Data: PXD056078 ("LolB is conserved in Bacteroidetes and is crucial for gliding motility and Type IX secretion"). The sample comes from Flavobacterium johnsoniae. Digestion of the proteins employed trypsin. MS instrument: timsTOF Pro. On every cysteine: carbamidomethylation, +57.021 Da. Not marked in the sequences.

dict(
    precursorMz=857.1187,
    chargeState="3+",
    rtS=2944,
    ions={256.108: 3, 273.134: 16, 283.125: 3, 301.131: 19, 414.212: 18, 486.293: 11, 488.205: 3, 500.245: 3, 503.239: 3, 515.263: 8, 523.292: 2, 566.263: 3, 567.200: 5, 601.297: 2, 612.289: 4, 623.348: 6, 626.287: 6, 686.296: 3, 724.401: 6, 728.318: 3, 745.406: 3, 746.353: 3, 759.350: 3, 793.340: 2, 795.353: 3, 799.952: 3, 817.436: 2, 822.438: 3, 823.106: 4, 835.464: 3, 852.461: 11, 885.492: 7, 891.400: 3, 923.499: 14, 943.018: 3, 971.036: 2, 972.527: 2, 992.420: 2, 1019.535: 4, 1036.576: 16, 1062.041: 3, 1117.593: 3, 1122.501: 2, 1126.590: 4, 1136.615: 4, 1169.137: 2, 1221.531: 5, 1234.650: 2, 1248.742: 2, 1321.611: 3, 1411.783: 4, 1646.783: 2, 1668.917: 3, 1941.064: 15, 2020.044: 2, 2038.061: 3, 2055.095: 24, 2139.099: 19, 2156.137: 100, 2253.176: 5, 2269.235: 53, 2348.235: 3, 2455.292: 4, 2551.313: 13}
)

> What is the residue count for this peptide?
Its length is 23 residues.

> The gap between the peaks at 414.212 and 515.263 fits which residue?
Taking the difference yields 101.051, in agreement with threonine (T), residue mass 101.048.

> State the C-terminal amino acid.
The residue is lysine (K).

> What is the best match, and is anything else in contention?
NWITNGNTASVYLVIAQTHPELK
Conf.: 99%

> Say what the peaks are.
[(273.134, "a2"), (301.131, "b2"), (414.212, "b3"), (486.293, "y4"), (515.263, "b4"), (612.289, "b5-NH3"), (623.348, "y5"), (724.401, "y6"), (852.461, "y7"), (885.492, "y16²⁺"), (923.499, "y8"), (971.036, "y18²⁺"), (1019.535, "y9-NH3"), (1036.576, "y9"), (1126.590, "y21-NH3²⁺"), (1248.742, "y11"), (1321.611, "b12"), (1411.783, "y12"), (1668.917, "y15"), (1941.064, "y18"), (2038.061, "y19-NH3"), (2055.095, "y19"), (2139.099, "y20-NH3"), (2156.137, "y20"), (2269.235, "y21"), (2455.292, "y22")]